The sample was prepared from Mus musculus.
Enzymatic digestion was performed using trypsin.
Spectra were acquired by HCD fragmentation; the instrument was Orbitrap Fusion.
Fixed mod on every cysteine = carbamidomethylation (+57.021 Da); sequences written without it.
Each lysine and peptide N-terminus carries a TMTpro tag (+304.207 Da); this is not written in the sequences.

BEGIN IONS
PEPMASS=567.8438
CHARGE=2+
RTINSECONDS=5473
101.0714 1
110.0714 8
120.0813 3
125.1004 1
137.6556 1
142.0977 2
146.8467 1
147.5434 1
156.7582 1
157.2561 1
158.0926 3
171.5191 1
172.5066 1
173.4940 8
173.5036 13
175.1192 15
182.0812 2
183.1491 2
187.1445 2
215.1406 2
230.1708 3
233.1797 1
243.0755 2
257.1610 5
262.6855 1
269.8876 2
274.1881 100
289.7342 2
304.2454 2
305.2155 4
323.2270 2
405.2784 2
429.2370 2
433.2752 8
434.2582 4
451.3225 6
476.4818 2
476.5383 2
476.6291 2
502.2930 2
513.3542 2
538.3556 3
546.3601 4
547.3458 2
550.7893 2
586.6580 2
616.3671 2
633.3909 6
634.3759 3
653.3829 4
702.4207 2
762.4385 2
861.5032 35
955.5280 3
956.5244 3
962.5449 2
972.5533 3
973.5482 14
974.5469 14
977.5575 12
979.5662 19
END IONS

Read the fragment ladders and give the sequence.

The precursor sits at m/z 567.8438 with charge 2+, so the neutral mass is 1133.673 Da.

The y-ion series, read from the C-terminus, with a start of 19.018 (water plus a proton):
y1 175.1192: +156.1014 = R
y2 274.1881: +99.0689 = V
y4 502.2930: +228.1049 = maybe D + L/I, or E + V, or M + P, or N + N; order not shown
y6 702.4207: +200.1277 = maybe L/I + S, or T + V; order not shown
Subtracting the last y ion from MH+: 432.26 = Q with the terminal +304.21

b ions in order from the N-terminus, measured from a proton (1.007):
b1 433.2752: +432.2679 = Q with the terminal +304.21
b2 546.3601: +113.0849 = L/I
b3 633.3909: +87.0308 = S
b5 861.5032: +228.1123 = maybe D + L/I, or E + V, or M + P; order not shown
Mass difference, last b ion to MH+ minus H2O: 255.17 = maybe R + V; order not shown

From these steps alone: QLS[228.1123 Da]VR. Read L as L or I.

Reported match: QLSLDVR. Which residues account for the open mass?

228.1123 = LD (calculated 228.111)
Total: 1133.673 Da calculated, 1133.673 Da from the precursor.

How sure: fairly high
Identified fragments: y1 175.1192; y2 274.1881; y4 502.2930; y6 702.4207; b1 433.2752; b2 546.3601; b3 633.3909; b5 861.5032; y1-NH3 158.0926; y2-NH3 257.1610; b3-NH3 616.3671; a1 405.2784; internal-LSLD 429.2370; immonium Q 101.0714; intact tag 305.2155